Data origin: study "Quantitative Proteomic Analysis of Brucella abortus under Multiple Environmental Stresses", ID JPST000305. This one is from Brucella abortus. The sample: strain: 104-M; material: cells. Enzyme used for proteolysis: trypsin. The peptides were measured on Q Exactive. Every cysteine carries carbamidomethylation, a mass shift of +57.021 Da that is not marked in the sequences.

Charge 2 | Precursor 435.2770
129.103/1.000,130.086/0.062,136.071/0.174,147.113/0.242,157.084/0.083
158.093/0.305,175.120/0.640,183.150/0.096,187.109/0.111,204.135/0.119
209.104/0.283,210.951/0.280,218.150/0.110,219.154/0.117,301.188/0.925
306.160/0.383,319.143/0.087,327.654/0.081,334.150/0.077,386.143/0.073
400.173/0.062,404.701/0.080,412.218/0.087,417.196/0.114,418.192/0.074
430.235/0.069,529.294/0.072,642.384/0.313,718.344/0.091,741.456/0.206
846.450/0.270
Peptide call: KVIVEPGK (confidence 0.99)
Explained intensity: 48% | Bonds covered: 7 of 7 | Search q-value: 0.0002 | Source protein: Protein HflK (hlfK, Q57CB1) | Position in protein: 343-350
Peak identities:
mz,ion
129.103,y(1)-H2O
130.086,y(1)-NH3
147.113,y(1)
187.109,y(2)-NH3
204.135,y(2)
301.188,y(3)
412.218,y(4)-H2O
430.235,y(4)
529.294,y(5)
642.384,y(6)
741.456,y(7)